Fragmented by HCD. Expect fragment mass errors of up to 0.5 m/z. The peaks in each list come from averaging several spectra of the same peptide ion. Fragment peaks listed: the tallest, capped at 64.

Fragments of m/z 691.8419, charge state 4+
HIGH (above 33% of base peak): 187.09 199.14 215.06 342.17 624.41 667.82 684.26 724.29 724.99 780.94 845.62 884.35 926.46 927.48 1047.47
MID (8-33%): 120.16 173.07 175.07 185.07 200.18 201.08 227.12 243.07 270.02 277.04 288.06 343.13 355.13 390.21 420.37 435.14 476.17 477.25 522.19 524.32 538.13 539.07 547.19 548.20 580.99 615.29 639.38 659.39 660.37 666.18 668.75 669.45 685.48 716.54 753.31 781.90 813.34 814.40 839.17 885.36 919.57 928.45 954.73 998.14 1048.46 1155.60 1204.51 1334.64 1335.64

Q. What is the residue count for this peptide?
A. Peptide length = 27 residues.

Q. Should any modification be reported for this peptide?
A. Yes. To report: oxidation on M11.

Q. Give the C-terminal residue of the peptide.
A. K = lysine.

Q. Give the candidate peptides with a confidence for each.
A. TLAENAGLSAM[Oxidation]EIISSLYAEHASGNAK
Match probability: 99%

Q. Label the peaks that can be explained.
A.
y5 476.17
y6 547.19
y7 684.26
y8 813.34
y9 884.35
y10 1047.47
y10^2 524.32
y11^2 580.99
y12^2 624.41
y13 1334.64
y13^2 667.82
y14^2 724.29
y15^2 780.94
y16^2 845.62
y18^2 954.73
y19^2 998.14
b2 215.06
b12 1204.51
y2-NH3 201.08
b8-NH3 753.31
a2 187.09
y9 isotope 885.36
y10 isotope 1048.46
y13 isotope 1335.64

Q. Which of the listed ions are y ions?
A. y5, y6, y7, y8, y9, y10, y11, y12, y13, y14, y15, y16, y18 and y19.